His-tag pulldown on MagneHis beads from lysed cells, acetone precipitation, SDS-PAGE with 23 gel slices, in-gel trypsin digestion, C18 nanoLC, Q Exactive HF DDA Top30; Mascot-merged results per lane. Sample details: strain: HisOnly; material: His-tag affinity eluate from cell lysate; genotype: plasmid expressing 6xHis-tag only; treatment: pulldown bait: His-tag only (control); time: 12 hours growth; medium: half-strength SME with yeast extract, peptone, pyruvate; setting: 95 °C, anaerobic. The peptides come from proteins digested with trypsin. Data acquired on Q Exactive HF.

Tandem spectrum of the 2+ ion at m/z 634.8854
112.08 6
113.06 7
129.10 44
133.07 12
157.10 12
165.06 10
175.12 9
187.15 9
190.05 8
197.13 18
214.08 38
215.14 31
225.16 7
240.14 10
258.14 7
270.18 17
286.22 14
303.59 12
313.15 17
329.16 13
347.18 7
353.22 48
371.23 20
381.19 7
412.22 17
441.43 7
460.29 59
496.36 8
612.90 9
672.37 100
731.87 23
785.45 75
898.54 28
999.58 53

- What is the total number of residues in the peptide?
  A total of 12 residues.

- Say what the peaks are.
  129.10 a_2+ | 157.10 b_2+ | 175.12 y_1+ | 187.15 internal IT-CO | 197.13 internal IT-H2O | 215.14 internal IT | 270.18 b_3+ | 353.22 b_4-H2O+ | 371.23 b_4+ | 460.29 y_4+ | 672.37 y_6+ | 785.45 y_7+ | 898.54 y_8+ | 999.58 y_9+

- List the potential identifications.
  GVITILPDATIR
Assignment confidence: high
Other candidates: none in contention

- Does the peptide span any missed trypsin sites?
  No site was missed.

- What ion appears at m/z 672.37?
  The ion y_6+ accounts for m/z 672.37: the last 6 residues (PDATIR), charge 1+.

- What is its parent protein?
  Related to inosine monophosphate dehydrogenase (PF0321, Q8U3Y0), residues 217 to 228.

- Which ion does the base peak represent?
  m/z 672.37 is y_6+: the last 6 residues (PDATIR), charge 1+.